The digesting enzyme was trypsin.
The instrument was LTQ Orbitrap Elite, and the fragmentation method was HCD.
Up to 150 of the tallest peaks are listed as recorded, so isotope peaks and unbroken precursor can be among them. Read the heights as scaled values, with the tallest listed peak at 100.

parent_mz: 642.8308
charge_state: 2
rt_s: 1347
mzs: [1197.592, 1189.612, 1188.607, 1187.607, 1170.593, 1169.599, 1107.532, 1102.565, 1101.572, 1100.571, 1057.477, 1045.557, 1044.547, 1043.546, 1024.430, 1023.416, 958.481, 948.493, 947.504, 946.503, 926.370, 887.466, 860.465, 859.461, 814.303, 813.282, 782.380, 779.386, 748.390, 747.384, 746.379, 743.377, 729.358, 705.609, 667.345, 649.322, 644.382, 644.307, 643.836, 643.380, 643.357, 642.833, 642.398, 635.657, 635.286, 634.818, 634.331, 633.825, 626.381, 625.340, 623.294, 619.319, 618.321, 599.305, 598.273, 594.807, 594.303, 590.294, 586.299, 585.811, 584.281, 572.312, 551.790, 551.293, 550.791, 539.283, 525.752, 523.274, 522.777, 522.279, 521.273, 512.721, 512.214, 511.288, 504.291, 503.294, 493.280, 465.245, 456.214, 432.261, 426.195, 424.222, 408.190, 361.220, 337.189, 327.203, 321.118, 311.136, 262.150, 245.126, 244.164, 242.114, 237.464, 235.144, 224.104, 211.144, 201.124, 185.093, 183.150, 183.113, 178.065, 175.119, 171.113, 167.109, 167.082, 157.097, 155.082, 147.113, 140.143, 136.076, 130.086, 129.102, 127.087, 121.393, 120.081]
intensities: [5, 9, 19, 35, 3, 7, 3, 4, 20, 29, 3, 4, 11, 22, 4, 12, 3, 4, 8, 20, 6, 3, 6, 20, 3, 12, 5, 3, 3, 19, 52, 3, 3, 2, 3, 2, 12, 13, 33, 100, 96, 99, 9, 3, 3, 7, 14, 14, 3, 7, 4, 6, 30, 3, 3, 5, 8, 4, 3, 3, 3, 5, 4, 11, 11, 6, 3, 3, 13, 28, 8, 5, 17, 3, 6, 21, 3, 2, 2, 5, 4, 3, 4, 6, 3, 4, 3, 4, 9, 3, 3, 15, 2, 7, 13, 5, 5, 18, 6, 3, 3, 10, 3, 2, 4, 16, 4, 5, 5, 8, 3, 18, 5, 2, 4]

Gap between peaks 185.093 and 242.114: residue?
The peaks are 57.021 apart, matching glycine (G) with residue mass 57.021.

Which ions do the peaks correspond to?
| m/z | ion |
|---|---|
| 127.09 | internal-GP-CO |
| 155.08 | internal-GP |
| 157.10 | a2 |
| 167.08 | b2-H2O |
| 171.11 | internal-AV |
| 175.12 | y1 |
| 183.11 | internal-SL-H2O |
| 185.09 | b2 |
| 201.12 | internal-SL |
| 224.10 | b3-H2O |
| 242.11 | b3 |
| 245.13 | y2-NH3 |
| 262.15 | y2 |
| 361.22 | y3 |
| 408.19 | b5-H2O |
| 426.20 | b5 |
| 432.26 | y4 |
| 465.25 | y9-NH3(2+) |
| 503.29 | y5 |
| 511.29 | a6 |
| 521.27 | b6-H2O |
| 522.28 | y10(2+) |
| 522.78 | y10(2+) 13C |
| 523.27 | y10(2+) 13C2 |
| 539.28 | b6 |
| 550.79 | y11(2+) |
| 551.29 | y11(2+) 13C |
| 551.79 | y11(2+) 13C2 |
| 594.30 | y12(2+) |
| 594.81 | y12(2+) 13C |
| 618.32 | y6 |
| 619.32 | y6 13C |
| 633.83 | precursor-H2O(2+) |
| 634.33 | precursor-H2O(2+) 13C |
| 642.83 | precursor(2+) |
| 649.32 | b7-H2O |
| 667.35 | b7 |
| 729.36 | y7-NH3 |
| 746.38 | y7 |
| 747.38 | y7 13C |
| 748.39 | y7 13C2 |
| 782.38 | b8 |
| 859.46 | y8 |
| 860.47 | y8 13C |
| 946.50 | y9 |
| 947.50 | y9 13C |
| 1043.55 | y10 |
| 1044.55 | y10 13C |
| 1045.56 | y10 13C2 |
| 1100.57 | y11 |
| 1101.57 | y11 13C |
| 1169.60 | y12-H2O |
| 1170.59 | y12-H2O 13C |
| 1187.61 | y12 |
| 1188.61 | y12 13C |
| 1189.61 | y12 13C2 |

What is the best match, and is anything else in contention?
PSGPSLQDAAVSR
Certainty: very strong

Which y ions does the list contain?
y1, y2, y3, y4, y5, y6, y7, y8, y9, y10, y11 and y12.

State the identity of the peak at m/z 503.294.
The peak at m/z 503.294 is assigned to y5, which represents the last 5 residues (AAVSR), charge 1+.

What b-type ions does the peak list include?
b2, b3, b5, b6, b7 and b8.

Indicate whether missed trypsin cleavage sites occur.
None were missed.